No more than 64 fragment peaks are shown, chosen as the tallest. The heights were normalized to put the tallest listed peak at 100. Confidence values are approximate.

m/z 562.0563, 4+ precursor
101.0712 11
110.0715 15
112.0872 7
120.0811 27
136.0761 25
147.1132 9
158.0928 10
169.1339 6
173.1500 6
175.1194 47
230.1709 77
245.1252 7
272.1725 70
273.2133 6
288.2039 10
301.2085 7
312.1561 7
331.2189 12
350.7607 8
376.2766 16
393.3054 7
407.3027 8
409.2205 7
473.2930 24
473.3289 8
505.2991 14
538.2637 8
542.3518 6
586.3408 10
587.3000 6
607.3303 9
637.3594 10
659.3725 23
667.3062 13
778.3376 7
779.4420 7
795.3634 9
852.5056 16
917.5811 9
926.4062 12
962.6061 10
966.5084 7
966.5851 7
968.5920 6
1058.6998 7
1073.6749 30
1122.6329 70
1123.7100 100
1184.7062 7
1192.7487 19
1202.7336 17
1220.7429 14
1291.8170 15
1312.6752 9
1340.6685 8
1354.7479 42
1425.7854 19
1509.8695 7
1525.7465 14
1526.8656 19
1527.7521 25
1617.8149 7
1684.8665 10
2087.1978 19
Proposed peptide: TAK(tmt)GEK(tmt)FVMQEEFSR
Reliability: very strong
Modifications: a TMT 6/10/11-plex tag on K3 and a TMT 6/10/11-plex tag on K6 | Chemical formula: C94[13C]8H163N23[15N]2O29S | Calculated mass: 2244.1978 Da | Mass error: -0.8 ppm | Matched intensity: 30% | Cleavages seen: 8 of 14
Identified fragments: 175.12 -> y1; 409.22 -> y3; 538.26 -> y4; 667.31 -> y5; 795.36 -> y6; 926.41 -> y7; 1073.67 -> b6; 1220.74 -> b7; 158.09 -> y1-NH3; 245.13 -> y2-NH3; 778.34 -> y6-NH3; 1202.73 -> b7-H2O; 1192.75 -> a7; 101.07 -> immonium Q; 112.09 -> immonium R-NH3; 120.08 -> immonium F; 230.17 -> whole tag

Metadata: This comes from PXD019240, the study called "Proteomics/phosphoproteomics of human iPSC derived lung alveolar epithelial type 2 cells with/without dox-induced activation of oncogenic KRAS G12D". Taxon: Homo sapiens. Sample conditions: strain: iPSC line with NKX2-1 GFP and SFTPC tdTomato reporters; material: iPSC-derived alveolar epithelial type 2 cells; genotype: doxycycline-inducible KRAS G12D in AAVS1; extract: whole proteome; tmt mix: doxycycline vs vehicle. Protein cleavage by trypsin. The instrument used was Q Exactive HF-X. Processing: isotope clusters collapsed and converted to charge 1; other peaks left as measured.